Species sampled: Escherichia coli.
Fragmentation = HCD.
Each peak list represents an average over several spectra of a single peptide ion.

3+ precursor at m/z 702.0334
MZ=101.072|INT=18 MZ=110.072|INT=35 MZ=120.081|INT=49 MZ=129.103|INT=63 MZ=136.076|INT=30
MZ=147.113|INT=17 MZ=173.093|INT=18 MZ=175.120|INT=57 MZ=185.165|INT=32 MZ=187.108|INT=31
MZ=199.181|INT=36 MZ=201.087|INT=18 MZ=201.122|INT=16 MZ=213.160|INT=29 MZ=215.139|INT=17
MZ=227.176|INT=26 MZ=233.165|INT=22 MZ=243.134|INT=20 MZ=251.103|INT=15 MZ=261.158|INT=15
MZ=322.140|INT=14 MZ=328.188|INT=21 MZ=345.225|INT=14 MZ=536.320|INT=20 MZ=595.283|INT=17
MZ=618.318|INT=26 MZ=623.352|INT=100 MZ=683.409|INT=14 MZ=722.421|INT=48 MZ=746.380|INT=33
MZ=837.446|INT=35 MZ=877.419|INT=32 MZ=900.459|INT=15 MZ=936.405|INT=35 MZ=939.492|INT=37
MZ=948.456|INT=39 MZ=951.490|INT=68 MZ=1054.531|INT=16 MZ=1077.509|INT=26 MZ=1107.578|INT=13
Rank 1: LKVDNLC(+57.02)GPGVNDVSFTLR 0.98
Mods: carbamidomethylation on C7 | Chemical formula: C91H150N26O29S | Intensity explained: 37% | Bond coverage: 10 of 18
Matched peaks:
120.081 → Imm-F
175.120 → y1+
536.320 → y4+
623.352 → y5+
683.409 → b6+
722.421 → y6+
837.446 → y7+
900.459 → b8+
951.490 → y8+
1054.531 → b10+
1107.578 → y10+